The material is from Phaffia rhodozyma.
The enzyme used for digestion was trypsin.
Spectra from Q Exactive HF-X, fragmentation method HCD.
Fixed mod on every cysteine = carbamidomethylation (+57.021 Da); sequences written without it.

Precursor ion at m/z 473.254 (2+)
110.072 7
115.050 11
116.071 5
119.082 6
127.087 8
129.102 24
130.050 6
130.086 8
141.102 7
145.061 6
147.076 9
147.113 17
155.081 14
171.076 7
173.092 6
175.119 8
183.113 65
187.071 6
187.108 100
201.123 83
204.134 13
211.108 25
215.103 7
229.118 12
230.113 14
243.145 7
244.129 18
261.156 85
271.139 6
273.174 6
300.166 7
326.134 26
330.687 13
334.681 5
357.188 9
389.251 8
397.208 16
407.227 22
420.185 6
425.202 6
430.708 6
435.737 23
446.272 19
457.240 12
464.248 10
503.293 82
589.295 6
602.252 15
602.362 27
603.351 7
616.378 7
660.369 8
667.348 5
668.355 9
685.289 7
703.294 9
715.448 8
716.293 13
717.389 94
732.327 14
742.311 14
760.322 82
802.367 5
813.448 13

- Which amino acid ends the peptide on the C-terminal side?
  It is lysine (K).

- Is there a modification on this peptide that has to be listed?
  Yes, it carries a diglycine remnant of ubiquitin on K5.

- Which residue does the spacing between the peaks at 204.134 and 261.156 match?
  They sit 57.022 apart, and that matches glycine (G) (residue mass 57.021).

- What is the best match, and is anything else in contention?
  EVDVK[GG]GGK
Est. probability: 0.99

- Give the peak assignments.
  147.113 (y1), 204.134 (y2), 261.156 (y3), 503.293 (y4), 602.362 (y5), 717.389 (y6), 229.118 (b2), 129.102 (y1-H2O), 130.086 (y1-NH3), 187.108 (y2-NH3), 243.145 (y3-H2O), 244.129 (y3-NH3), 211.108 (b2-H2O), 326.134 (b3-H2O), 425.202 (b4-H2O), 201.123 (a2), 464.248 (parent-H2O(2+)), 115.050 (internal-GG), 215.103 (internal-VD), 300.166 (internal-K[GG]G), 357.188 (internal-K[GG]GG), 457.240 (internal-DVK[GG])

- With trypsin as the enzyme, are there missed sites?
  No site was missed.